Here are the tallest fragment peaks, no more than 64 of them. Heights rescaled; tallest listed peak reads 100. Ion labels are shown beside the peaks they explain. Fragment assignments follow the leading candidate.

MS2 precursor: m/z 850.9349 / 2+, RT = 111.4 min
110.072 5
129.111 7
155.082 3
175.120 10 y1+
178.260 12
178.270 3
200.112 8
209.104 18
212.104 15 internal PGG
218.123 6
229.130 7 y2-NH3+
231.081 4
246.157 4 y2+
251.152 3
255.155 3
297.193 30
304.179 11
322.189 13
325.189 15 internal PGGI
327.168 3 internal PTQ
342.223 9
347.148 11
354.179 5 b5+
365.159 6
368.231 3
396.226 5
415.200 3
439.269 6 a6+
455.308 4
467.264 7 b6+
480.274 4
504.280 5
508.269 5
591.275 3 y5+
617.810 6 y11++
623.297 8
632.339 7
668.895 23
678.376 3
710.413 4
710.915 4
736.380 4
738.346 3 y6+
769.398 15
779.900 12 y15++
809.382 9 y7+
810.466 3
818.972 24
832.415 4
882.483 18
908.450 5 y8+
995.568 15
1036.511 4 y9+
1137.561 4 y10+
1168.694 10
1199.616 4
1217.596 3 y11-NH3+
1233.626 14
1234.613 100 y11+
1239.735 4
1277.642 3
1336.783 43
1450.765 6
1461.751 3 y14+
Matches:
* AAPGGIPTQVAFSQ[Deamidated]EAR 95%
Elemental formula: C74H117N21O25
Matched intensity: 36%
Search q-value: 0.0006
From protein: Dihydroxy-acid dehydratase (ilvD, Q2K9I7)
Location: 380-396
Organism: Rhizobium etli

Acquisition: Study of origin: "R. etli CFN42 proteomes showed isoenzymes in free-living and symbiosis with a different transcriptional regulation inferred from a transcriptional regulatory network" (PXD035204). The sample was obtained from Rhizobium etli CFN 42. Enzyme used for proteolysis: trypsin. Mass spectrometer LTQ, fragmentation HCD.